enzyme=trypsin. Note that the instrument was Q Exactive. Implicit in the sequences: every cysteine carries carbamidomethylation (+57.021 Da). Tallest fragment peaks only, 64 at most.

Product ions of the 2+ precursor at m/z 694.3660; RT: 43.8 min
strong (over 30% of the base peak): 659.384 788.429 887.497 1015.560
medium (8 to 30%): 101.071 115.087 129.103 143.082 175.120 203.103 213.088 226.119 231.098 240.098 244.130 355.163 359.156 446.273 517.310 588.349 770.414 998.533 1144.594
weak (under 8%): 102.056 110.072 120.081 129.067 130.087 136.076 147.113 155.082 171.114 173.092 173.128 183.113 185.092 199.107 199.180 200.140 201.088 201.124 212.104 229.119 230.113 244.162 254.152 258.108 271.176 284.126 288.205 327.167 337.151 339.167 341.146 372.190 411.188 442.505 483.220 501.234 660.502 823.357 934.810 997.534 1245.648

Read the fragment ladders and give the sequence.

From precursor m/z 694.3660 and charge 2+, the neutral mass comes to 1386.717 Da.

y series (read from the C-terminus; start 19.018, water plus a proton):
y1 175.120: +156.102 = R
y2 288.205: +113.085 = L/I
y4 446.273: +158.068 = possibly A + S, or G + T
y5 517.310: +71.037 = A
y6 588.349: +71.039 = A
y7 659.384: +71.035 = A
y8 788.429: +129.045 = E
y9 887.497: +99.068 = V
y10 1015.560: +128.063 = Q
y11 1144.594: +129.034 = E
y12 1245.648: +101.054 = T
Subtract the last y ion from the whole peptide (MH+): 142.08 = perhaps A + A

Start at 1.007 (a proton) and follow the b series from the N-terminus:
b2 143.082: +142.075 = perhaps A + A
b3 244.130: +101.048 = T
b5 501.234: +257.104 = possibly A + W, or E + Q

That gives <142.075>TEQVEAAA<158.068>LR; these steps do not settle the rest. I and L are not distinguished.

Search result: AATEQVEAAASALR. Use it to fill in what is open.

Gap 142.075 -> AA (142.074)
Gap 158.068 -> SA (158.069)
The peptide's calculated mass is 1386.710 Da.

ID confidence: 0.99
Assignments:
101.071	immonium Q
102.056	immonium E
115.087	a2
143.082	b2
155.082	internal AT-H2O
173.092	internal AT
175.120	y1
201.088	internal EA
201.124	internal VE-CO
203.103	internal TE-CO
212.104	internal AAS-H2O
213.088	internal TE-H2O
226.119	b3-H2O
229.119	internal VE
230.113	internal AAS
231.098	internal TE
240.098	internal EQ-H2O
244.130	b3
258.108	internal EQ
271.176	y2-NH3
288.205	y2
341.146	internal TEQ-H2O
355.163	b4-H2O
359.156	internal TEQ
446.273	y4
483.220	b5-H2O
501.234	b5
517.310	y5
588.349	y6
659.384	y7
770.414	y8-H2O
788.429	y8
887.497	y9
998.533	y10-NH3
1015.560	y10
1144.594	y11
1245.648	y12